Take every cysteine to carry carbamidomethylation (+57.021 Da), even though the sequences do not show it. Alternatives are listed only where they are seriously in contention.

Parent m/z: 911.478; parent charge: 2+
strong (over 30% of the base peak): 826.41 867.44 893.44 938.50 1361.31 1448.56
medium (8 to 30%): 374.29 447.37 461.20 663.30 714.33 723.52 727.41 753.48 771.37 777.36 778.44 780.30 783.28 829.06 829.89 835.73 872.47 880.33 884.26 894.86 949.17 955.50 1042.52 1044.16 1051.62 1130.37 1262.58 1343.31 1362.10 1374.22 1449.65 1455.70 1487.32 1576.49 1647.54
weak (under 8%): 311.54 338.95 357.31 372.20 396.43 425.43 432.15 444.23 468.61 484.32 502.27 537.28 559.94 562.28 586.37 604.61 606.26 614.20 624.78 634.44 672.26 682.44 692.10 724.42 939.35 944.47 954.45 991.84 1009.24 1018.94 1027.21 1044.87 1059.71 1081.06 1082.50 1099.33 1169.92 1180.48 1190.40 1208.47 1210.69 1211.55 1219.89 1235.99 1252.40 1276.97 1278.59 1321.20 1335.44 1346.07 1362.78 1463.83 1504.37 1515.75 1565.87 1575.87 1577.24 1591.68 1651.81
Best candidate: AVPVW[Trp->Kynurenin]DVLASGYVSGAAR - 85%; anything else - 15%
PTMs: oxidation to kynurenine on W5 | Share of listed intensity explained: 43% | Neutral mass: 1820.941 Da | Stretches of unproven order: A1-V2, P3-V4, W5-D6, G15-R18
Annotated peaks: y4 at 374.29; y5-NH3 at 444.23; y5 at 461.20; b6 at 672.26; y7 at 723.52; b7-H2O at 753.48; b7 at 771.37; y8 at 780.30; y16++ at 826.41; y9 at 867.44; b8 at 884.26; y10 at 938.50; y10 isotope at 939.35; b9 at 955.50; b10 at 1042.52; y11 at 1051.62; b12 at 1262.58; b14 at 1448.56; b14 isotope at 1449.65; y14 at 1455.70; y16 at 1651.81

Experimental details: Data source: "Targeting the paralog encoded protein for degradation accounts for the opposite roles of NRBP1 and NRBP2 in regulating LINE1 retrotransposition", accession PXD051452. Derived from Homo sapiens. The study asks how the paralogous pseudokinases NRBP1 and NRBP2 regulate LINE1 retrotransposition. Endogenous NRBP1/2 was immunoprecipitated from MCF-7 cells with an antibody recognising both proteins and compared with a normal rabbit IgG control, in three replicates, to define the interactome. The sample: strain: MCF-7; material: cells; extract: immunoprecipitate, in-gel trypsin digest. Protein cleavage by trypsin. Expect fragment mass errors of up to 0.5 m/z.